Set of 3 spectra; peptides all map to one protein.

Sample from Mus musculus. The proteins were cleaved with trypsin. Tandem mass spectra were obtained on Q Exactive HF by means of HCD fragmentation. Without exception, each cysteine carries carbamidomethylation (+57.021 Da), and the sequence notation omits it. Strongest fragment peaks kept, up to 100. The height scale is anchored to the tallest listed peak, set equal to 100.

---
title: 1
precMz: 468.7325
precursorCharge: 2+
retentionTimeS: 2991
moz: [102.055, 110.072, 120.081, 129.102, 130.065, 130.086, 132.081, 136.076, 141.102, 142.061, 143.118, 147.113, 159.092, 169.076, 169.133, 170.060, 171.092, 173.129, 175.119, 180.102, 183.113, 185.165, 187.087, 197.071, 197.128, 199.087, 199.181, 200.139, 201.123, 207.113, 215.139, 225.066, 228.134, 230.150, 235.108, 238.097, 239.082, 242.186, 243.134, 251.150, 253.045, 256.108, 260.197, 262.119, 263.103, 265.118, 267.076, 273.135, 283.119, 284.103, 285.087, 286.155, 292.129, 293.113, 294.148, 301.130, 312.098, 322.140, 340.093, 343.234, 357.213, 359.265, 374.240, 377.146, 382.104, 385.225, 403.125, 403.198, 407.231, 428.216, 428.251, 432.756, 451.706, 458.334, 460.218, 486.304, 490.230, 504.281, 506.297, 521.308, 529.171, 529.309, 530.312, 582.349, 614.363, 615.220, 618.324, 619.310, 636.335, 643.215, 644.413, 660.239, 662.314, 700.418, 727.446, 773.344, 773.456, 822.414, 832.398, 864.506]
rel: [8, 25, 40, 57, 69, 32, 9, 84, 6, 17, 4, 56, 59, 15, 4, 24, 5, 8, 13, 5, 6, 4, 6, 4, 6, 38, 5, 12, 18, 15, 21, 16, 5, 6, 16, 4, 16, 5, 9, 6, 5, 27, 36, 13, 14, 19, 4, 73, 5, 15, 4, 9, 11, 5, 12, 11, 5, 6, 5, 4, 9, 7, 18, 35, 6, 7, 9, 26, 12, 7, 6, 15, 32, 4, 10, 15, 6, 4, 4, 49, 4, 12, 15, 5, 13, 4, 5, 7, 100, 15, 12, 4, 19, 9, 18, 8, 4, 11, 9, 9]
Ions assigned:
| m/z | ion |
|---|---|
| 147.113 | y1 +K |
| 260.197 | y2 +L |
| 374.240 | y3 +N |
| 521.308 | y4 +F |
| 636.335 | y5 +D |
| 822.414 | y6 +W |
| 301.130 | b2 +NW |
| 129.102 | y1-18 |
| 130.086 | y1-17 |
| 242.186 | y2-18 |
| 357.213 | y3-17 |
| 504.281 | y4-17 |
| 618.324 | y5-18 |
| 619.310 | y5-17 |
| 403.198 | y6-17^2 |
| 283.119 | b2-18 |
| 284.103 | b2-17 |
| 660.239 | b5-17 |
| 273.135 | a2 |
| 460.218 | precursor-17^2 |
| 377.146 | internal DFN |
| 490.230 | internal DFNL |
| 120.081 | Imm-F |
| 159.092 | Imm-W |
Peptide call: NWDFNLK
Chance of being right: 99%
Likely interfering peptide: LELSVHLQPITR (3+), giving y1 175.119, b2 243.134, y4 486.304, y5 614.363, y6 727.446, y7 864.506

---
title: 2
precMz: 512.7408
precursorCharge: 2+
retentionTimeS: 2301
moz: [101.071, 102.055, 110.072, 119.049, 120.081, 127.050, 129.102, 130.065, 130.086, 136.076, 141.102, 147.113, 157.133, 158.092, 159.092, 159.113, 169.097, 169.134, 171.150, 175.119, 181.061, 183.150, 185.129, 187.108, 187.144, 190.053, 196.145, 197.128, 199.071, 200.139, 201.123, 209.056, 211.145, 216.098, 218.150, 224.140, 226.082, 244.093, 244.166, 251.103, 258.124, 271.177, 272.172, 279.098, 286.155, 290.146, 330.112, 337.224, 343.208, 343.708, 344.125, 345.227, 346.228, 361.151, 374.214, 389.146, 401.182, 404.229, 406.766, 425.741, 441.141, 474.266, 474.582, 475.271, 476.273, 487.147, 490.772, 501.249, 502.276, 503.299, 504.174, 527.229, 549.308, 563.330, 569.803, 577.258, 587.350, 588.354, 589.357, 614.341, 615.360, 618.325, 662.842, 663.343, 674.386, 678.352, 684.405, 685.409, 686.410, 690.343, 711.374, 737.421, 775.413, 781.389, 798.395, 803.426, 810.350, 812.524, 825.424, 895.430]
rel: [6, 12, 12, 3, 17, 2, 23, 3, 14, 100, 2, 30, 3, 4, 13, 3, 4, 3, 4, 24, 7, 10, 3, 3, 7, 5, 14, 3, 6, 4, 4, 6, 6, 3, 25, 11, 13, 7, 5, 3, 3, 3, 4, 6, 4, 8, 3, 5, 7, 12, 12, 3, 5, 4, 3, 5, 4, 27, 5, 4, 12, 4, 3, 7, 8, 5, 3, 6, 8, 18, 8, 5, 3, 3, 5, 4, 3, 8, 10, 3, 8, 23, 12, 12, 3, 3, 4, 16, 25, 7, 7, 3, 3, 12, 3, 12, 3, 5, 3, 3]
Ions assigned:
| m/z | ion |
|---|---|
| 147.113 | y1 +K |
| 218.150 | y2 +A |
| 404.229 | y3 +W |
| 503.299 | y4 +V |
| 618.325 | y5 +D |
| 781.389 | y6 +Y |
| 895.430 | y7 +N |
| 244.093 | b2 +EN |
| 129.102 | y1-18 |
| 130.086 | y1-17 |
| 200.139 | y2-18 |
| 201.123 | y2-17 |
| 226.082 | b2-18 |
| 389.146 | b3-18 |
| 504.174 | b4-18 |
| 102.055 | a1 |
| 216.098 | a2 |
| 401.182 | internal DVW |
| 136.076 | Imm-Y |
| 159.092 | Imm-W |
Peptide call: ENYDVWAK
Chance of being right: 99%

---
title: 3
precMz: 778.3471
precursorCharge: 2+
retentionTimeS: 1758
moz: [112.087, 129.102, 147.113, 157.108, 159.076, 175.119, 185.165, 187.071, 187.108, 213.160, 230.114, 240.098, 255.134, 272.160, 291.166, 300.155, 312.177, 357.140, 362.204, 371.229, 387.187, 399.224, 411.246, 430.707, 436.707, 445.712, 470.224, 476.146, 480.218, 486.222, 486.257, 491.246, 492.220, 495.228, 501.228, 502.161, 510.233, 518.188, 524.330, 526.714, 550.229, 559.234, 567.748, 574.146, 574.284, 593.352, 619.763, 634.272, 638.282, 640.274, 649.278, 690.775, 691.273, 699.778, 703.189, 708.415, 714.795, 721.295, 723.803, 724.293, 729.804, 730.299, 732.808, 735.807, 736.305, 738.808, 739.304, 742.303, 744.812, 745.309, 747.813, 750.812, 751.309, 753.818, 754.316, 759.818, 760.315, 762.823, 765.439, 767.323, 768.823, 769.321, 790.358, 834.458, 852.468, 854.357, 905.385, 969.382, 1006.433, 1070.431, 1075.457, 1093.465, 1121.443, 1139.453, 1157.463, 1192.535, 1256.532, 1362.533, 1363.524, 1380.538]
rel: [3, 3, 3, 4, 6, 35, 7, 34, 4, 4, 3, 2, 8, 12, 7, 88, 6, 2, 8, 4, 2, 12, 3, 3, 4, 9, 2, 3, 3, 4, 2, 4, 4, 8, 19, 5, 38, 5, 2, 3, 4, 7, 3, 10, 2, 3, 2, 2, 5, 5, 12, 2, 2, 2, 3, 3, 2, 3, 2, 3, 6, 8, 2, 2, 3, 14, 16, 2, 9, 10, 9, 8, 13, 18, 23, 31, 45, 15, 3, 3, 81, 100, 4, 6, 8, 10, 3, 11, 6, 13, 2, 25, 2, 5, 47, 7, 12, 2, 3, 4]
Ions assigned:
| m/z | ion |
|---|---|
| 147.113 | y1 +K |
| 291.166 | y3 +GS |
| 362.204 | y4 +A |
| 491.246 | y5 +E |
| 638.282 | y6 +M(ox) |
| 767.323 | y7 +E |
| 854.357 | y8 +S |
| 969.382 | y9 +D |
| 1070.431 | y10 +T |
| 1157.463 | y11 +S |
| 1256.532 | y12 +V |
| 187.071 | b2 +DA |
| 300.155 | b3 +L |
| 399.224 | b4 +V |
| 486.257 | b5 +S |
| 129.102 | y1-18 |
| 574.284 | y6-64 |
| 790.358 | y8-64 |
| 905.385 | y9-64 |
| 1006.433 | y10-64 |
| 526.714 | y10-18^2 |
| 1093.465 | y11-64 |
| 1139.453 | y11-18 |
| 1192.535 | y12-64 |
| 619.763 | y12-18^2 |
| 159.076 | a2 |
| 272.160 | a3 |
| 371.229 | a4 |
Peptide call: DALVSTDSEM(ox)EAGSK
Chance of being right: 99%

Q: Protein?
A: Rho GTPase-activating protein 25 (Arhgap25, Q8BYW1).

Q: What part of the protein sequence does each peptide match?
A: NWDFNLK (8-14), DALVSTDSEMEAGSK (530-544), ENYDVWAK (582-589).

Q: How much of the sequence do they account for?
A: They cover 5% of the protein, 30 of its 648 residues.